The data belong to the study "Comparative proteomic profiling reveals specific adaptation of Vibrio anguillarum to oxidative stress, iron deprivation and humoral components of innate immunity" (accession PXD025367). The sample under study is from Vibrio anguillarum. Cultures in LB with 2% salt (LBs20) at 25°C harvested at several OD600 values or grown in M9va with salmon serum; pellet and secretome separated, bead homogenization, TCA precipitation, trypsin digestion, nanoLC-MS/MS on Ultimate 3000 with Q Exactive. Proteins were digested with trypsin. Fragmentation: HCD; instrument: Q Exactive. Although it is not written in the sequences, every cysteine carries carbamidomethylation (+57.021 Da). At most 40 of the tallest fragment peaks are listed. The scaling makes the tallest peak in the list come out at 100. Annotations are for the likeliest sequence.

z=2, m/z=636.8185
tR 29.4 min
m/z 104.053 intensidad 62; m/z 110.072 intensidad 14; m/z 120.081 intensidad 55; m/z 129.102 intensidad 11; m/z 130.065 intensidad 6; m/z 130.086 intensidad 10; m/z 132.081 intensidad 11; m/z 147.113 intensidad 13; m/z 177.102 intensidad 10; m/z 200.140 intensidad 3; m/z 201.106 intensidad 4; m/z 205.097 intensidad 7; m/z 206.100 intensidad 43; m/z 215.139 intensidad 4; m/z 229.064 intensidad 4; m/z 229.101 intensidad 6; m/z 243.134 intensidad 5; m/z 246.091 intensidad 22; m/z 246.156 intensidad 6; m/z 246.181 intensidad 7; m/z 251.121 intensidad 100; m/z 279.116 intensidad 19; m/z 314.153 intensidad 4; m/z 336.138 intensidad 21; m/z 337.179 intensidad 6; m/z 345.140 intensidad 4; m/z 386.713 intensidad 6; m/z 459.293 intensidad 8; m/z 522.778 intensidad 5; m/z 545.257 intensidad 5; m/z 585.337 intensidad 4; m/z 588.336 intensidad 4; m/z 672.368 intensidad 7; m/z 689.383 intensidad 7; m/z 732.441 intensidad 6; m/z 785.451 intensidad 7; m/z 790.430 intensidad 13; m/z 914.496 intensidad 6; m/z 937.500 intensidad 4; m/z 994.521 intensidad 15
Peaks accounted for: 104.05 [immonium M], 120.08 [immonium F], 129.10 [y1-18], 130.09 [y1-17], 147.11 [y1], 177.10 [internal FG-28], 205.10 [internal FG], 246.18 [y2], 251.12 [a2], 279.12 [b2], 336.14 [b3], 345.14 [internal TEN], 386.71 [y7-18^2+], 459.29 [y4], 588.34 [y5], 689.38 [y6], 790.43 [y7], 937.50 [y8], 994.52 [y9]
First choice: MFGFTTENVVK
Certainty: 99%
Other contenders: nothing close
Modifications: none; Elemental formula: C58H89N13O17S; Bond coverage: 8 of 10; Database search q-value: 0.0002; Observed mass: 1271.622 Da